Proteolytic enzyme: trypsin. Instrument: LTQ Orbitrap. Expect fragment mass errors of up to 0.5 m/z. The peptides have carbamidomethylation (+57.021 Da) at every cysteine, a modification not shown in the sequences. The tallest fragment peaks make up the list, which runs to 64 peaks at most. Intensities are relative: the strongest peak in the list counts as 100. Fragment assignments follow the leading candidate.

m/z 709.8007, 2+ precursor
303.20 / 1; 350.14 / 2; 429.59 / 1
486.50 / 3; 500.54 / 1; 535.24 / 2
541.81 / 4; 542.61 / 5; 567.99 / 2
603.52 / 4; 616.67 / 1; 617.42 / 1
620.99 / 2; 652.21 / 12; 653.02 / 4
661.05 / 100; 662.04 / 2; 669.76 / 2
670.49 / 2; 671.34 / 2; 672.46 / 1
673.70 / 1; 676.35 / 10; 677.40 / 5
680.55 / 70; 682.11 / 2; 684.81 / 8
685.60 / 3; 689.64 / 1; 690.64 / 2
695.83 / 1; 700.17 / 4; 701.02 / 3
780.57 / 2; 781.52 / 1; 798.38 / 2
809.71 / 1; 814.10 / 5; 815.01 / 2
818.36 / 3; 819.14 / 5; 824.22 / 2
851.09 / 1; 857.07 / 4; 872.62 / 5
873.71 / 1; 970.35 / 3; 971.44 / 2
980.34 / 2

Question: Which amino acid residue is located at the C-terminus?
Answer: R, arginine.

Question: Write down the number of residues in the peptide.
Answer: Number of residues: 12.

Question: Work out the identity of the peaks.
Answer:
798.38 y6
970.35 y8
872.62 y8-H3PO4
567.99 y10-H3PO4²⁺
652.21 y5-NH3 or y11²⁺
661.05 precursor-H3PO4²⁺
873.71 y8-H3PO4 isotope

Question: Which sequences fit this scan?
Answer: DAYVGDEAQS[+79.9663]KR
Estimated confidence: 0.99